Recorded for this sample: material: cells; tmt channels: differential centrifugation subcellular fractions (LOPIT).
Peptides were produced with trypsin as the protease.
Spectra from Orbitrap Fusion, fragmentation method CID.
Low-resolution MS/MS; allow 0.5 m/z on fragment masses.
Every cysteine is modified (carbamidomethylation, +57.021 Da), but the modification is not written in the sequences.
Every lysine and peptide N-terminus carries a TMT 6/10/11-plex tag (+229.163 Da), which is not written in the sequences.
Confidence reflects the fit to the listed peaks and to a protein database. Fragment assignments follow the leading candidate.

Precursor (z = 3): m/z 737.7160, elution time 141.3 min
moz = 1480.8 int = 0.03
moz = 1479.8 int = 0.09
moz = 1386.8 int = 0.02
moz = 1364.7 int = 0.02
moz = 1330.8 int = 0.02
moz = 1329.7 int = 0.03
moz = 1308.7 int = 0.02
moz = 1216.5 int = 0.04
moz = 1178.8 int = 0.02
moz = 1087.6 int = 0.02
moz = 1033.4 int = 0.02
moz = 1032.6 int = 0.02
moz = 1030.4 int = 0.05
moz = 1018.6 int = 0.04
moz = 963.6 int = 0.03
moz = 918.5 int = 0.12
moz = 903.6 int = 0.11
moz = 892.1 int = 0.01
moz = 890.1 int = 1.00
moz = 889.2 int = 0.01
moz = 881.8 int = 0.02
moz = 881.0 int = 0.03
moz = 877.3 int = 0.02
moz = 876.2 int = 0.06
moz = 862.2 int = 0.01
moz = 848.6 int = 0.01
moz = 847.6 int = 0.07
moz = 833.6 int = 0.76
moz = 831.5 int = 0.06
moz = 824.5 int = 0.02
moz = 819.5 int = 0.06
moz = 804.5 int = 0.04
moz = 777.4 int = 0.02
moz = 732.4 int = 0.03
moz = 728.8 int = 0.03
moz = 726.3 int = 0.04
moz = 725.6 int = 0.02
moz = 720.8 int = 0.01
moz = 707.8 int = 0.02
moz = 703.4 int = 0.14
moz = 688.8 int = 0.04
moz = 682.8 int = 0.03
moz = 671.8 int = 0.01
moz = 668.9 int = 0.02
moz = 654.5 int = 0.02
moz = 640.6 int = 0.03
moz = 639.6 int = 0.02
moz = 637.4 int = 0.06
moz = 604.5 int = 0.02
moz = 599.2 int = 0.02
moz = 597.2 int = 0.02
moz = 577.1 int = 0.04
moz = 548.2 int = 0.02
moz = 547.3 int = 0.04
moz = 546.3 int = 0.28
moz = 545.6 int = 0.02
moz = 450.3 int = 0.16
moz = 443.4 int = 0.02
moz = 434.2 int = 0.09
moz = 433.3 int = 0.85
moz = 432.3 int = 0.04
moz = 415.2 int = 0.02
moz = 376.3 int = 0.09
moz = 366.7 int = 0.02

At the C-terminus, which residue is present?
That is lysine (K).

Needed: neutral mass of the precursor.
2210.126 Da. Working: subtract the proton mass 1.00728 from the m/z, then multiply by 3.

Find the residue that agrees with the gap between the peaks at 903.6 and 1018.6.
The spacing comes out at 115.0. That corresponds to aspartate (D), residue mass 115.0.

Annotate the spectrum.
y4++ at 366.7; y1+ at 376.3; b2-H2O+ at 432.3; y2+ at 433.3; y2+ M+1 at 434.2; b2+ at 450.3; y3+ at 546.3; b10++ at 682.8; b5+ at 703.4; b12++ at 833.6; y5+ at 847.6; y5+ M+1 at 848.6; b13++ at 890.1; b7+ at 903.6; b14++ at 918.5; b8+ at 1018.6; y8+ at 1308.7; b10+ at 1364.7; b11+ at 1479.8; b11+ M+1 at 1480.8

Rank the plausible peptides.
  GYPGVTVDCWDWIGK 99%